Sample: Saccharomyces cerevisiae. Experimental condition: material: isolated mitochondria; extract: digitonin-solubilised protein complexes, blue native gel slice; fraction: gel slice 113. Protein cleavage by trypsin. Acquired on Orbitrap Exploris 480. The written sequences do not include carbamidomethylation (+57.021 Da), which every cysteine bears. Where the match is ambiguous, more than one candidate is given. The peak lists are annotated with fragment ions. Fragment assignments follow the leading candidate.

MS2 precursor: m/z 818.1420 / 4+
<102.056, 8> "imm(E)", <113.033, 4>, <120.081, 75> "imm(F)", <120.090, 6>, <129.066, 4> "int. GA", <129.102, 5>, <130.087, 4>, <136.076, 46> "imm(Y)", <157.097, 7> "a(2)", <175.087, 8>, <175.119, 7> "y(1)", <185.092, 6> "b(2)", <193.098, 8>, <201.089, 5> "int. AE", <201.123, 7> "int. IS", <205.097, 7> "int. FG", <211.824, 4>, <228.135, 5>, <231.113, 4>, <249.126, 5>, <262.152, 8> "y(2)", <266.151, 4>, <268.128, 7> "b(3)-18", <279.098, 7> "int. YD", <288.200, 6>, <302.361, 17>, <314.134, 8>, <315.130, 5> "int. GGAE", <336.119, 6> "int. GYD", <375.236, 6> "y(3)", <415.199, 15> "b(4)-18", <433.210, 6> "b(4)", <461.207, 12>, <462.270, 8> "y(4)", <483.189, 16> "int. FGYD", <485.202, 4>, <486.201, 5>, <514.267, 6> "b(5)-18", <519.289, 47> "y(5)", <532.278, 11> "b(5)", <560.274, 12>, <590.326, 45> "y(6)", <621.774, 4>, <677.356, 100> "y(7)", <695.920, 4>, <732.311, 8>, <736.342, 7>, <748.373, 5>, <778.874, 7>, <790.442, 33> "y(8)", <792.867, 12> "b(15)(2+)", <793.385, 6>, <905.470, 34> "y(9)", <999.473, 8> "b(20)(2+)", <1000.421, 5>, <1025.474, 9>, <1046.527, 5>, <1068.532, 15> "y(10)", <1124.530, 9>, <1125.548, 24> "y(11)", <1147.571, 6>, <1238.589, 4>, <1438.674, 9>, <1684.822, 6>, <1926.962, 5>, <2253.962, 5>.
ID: SPTFVGDLT[Formyl]MAHEGIVGGAEFGYDISAGSISR (confidence 60%)
Precursor neutral mass: 3268.539 Da